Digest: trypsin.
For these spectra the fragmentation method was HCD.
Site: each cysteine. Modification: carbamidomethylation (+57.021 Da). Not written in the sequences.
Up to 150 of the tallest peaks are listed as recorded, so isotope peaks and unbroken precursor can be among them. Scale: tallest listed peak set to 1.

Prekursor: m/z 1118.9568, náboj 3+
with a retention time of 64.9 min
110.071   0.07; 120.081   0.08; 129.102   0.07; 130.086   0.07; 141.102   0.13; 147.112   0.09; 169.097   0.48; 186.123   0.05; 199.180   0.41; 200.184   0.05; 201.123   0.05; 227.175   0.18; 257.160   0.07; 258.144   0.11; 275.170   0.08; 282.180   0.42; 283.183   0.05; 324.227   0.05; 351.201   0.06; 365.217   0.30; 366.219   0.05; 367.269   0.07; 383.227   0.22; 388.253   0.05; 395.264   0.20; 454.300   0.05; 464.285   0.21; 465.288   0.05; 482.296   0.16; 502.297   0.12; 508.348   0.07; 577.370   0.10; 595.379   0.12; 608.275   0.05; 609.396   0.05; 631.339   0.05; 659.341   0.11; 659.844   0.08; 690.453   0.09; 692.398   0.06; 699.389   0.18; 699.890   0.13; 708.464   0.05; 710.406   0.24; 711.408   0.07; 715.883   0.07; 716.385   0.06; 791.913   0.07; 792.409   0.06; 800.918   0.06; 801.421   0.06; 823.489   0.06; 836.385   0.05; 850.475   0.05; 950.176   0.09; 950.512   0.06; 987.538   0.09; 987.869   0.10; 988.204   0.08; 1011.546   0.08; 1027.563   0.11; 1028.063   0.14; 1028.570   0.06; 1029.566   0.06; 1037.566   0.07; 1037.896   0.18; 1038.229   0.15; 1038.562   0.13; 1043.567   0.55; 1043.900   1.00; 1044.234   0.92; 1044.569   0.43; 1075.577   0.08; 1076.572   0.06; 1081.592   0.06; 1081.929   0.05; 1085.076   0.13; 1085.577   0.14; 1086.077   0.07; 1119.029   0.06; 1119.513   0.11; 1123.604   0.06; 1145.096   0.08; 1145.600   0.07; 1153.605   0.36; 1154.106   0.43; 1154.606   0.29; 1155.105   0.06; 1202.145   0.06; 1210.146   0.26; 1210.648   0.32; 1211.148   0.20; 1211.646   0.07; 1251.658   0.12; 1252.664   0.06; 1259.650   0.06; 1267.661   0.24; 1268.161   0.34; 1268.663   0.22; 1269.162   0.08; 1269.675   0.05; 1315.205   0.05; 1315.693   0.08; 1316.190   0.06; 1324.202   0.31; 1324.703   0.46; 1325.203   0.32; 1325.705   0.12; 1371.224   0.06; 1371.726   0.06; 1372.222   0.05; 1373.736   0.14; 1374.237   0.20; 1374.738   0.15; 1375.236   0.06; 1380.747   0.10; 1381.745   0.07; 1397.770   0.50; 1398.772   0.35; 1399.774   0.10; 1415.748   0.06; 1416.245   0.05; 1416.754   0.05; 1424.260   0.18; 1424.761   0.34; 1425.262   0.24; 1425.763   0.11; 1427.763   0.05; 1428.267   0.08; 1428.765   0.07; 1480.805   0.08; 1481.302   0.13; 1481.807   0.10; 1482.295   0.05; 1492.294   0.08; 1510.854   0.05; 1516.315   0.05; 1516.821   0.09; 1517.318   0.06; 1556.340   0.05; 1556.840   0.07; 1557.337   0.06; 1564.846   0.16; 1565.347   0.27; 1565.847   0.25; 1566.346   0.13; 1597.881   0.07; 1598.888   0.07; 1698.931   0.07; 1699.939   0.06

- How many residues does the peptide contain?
  The peptide is 30 residues long.

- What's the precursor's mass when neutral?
  First m/z − 1.00728, then × 3: 3353.849 Da.

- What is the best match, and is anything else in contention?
  LLPALTVLDIHDNQLTSLPSAIRELENLQK [0.99]

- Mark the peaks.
  110.071: immonium H, 129.102: y1-H2O, 130.086: y1-NH3, 141.102: PA-CO internal, 147.112: y1, 169.097: PA internal, 199.180: a2, 200.184: a2 isotope, 201.123: TV internal, 227.175: b2, 257.160: y2-H2O, 258.144: y2-NH3, 275.170: y2, 282.180: LPA internal, 283.183: LPA internal isotope, 324.227: b3, 367.269: a4, 383.227: PALT internal, 388.253: y3, 395.264: b4, 482.296: PALTV internal, 502.297: y4, 508.348: b5, 595.379: PALTVL internal, 609.396: b6, 631.339: y5, 690.453: b7-H2O, 699.389: y12++, 699.890: y12++ isotope, 708.464: b7, 1011.546: y8-H2O, 1027.563: y18++, 1028.063: y18++ isotope, 1028.570: y18++ 2nd isotope, 1043.567: y28+++, 1043.900: y28+++ isotope, 1044.234: y28+++ 2nd isotope, 1044.569: y28+++ 3rd isotope, 1085.076: y19++, 1085.577: y19++ isotope, 1086.077: y19++ 2nd isotope, 1145.096: y20-NH3++, 1145.600: y20-NH3++ isotope, 1153.605: y20++, 1154.106: y20++ isotope, 1154.606: y20++ 2nd isotope, 1155.105: y20++ 3rd isotope, 1210.146: y21++, 1210.648: y21++ isotope, 1211.148: y21++ 2nd isotope, 1211.646: y21++ 3rd isotope, 1267.661: y22++, 1268.161: y22++ isotope, 1268.663: y22++ 2nd isotope, 1269.162: y22++ 3rd isotope, 1324.202: y23++, 1324.703: y23++ isotope, 1325.203: y23++ 2nd isotope, 1325.705: y23++ 3rd isotope, 1373.736: y24++, 1374.237: y24++ isotope, 1374.738: y24++ 2nd isotope, 1375.236: y24++ 3rd isotope, 1380.747: y12-NH3, 1381.745: y12-NH3 isotope, 1397.770: y12, 1398.772: y12 isotope, 1399.774: y12 2nd isotope, 1415.748: y25-NH3++, 1416.245: y25-NH3++ isotope, 1416.754: y25-NH3++ 2nd isotope, 1424.260: y25++, 1424.761: y25++ isotope, 1425.262: y25++ 2nd isotope, 1425.763: y25++ 3rd isotope, 1480.805: y26++, 1481.302: y26++ isotope, 1481.807: y26++ 2nd isotope, 1510.854: y13, 1516.315: y27++, 1516.821: y27++ isotope, 1517.318: y27++ 2nd isotope, 1556.340: y28-NH3++, 1556.840: y28-NH3++ isotope, 1557.337: y28-NH3++ 2nd isotope, 1564.846: y28++, 1565.347: y28++ isotope, 1565.847: y28++ 2nd isotope, 1566.346: y28++ 3rd isotope, 1597.881: y14, 1598.888: y14 isotope, 1698.931: y15, 1699.939: y15 isotope